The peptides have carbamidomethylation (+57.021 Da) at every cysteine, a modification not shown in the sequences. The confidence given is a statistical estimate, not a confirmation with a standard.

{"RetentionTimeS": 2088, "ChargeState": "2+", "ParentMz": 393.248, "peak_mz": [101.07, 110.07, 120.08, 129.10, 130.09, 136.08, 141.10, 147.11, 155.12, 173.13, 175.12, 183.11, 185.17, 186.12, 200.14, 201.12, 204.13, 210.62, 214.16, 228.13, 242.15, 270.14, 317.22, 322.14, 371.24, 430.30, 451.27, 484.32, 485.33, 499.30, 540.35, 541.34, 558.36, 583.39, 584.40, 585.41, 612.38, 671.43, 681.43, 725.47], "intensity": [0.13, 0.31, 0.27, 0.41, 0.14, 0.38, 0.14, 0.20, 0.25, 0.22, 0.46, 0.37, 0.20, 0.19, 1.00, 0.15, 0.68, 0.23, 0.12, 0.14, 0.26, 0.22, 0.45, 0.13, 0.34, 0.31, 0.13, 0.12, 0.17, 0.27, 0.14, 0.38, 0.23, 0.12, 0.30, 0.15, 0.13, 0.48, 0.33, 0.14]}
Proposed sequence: NLQLLGK, 98%
Mods: none | Intensity explained: 41% | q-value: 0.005 | Measured neutral mass: 784.481 Da | Residues the ladder does not order: N1-L2
What each peak is:
101.07 → imm. Q
129.10 → y1-H2O
130.09 → y1-NH3
147.11 → y1
186.12 → y2-H2O
200.14 → a2
204.13 → y2
228.13 → b2
317.22 → y3
430.30 → y4
451.27 → b4-H2O
541.34 → y5-NH3
558.36 → y5

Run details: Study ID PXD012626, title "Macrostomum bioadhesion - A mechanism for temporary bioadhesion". The sample analysed here came from Macrostomum lignano. Recorded for this sample: strain: DV1; material: tail tissue; extract: deglycosylated. The digest was prepared with trypsin. Acquired on Q Exactive with HCD.